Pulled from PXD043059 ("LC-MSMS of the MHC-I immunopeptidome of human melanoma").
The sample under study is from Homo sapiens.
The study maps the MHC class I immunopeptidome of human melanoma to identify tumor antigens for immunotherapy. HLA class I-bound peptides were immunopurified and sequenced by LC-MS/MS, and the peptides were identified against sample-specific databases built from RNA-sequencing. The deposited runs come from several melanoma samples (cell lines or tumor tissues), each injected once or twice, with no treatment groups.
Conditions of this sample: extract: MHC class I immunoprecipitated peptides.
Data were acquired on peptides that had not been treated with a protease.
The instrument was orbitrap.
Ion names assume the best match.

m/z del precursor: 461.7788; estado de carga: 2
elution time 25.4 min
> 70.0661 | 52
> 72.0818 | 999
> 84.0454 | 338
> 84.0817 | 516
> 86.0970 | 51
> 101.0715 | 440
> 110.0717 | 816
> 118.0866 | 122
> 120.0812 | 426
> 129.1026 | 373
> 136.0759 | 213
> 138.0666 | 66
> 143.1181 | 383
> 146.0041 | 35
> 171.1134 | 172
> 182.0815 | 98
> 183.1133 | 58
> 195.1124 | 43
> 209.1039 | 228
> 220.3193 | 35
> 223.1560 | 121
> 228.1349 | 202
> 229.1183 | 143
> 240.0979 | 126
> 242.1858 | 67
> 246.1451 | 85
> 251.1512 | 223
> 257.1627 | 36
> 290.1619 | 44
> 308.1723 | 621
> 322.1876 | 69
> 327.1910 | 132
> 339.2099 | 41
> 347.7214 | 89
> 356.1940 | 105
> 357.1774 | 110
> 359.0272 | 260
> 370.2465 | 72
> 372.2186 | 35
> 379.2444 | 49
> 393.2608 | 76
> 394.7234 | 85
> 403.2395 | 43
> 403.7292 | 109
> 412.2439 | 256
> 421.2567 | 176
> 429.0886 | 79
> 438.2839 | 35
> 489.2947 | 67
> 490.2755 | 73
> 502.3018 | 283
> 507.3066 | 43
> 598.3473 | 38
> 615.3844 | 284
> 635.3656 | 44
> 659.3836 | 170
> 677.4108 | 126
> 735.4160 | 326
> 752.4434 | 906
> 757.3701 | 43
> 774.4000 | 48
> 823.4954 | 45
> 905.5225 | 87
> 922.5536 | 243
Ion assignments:
72.0818  Imm-V
84.0454  Imm-Q-NH3
84.0817  Imm-K-NH3
86.0970  Imm-L/I
101.0715  Imm-Q
110.0717  Imm-H
118.0866  y1
143.1181  a2
171.1134  b2
209.1039  int AH
223.1560  int HL-CO
228.1349  y2-H2O
229.1183  y2-NH3
242.1858  int LK
246.1451  y2
251.1512  int HL
257.1627  int KQ
290.1619  b3-H2O
308.1723  b3
322.1876  int AHL
339.2099  b6++
356.1940  y3-H2O
357.1774  y3-NH3
370.2465  int LKQ
379.2444  int HLK
393.2608  a4
394.7234  b7-NH3++
403.2395  b7++
403.7292  y7-NH3++
412.2439  y7++
421.2567  b4
502.3018  y4
507.3066  int HLKQ
615.3844  y5
677.4108  b6
735.4160  y6-NH3
752.4434  y6
922.5536  p
Rank 1: VAHLKQQV, probability 0.99
Modifications: none
Elemental formula: C41H71N13O11
Precursor error: +3.7 ppm
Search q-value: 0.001
Protein: Ubiquitin-like protein ISG15 (ISG15, P05161)
Neutral mass: 921.543 Da
Residues whose order the peaks leave open: K5-Q6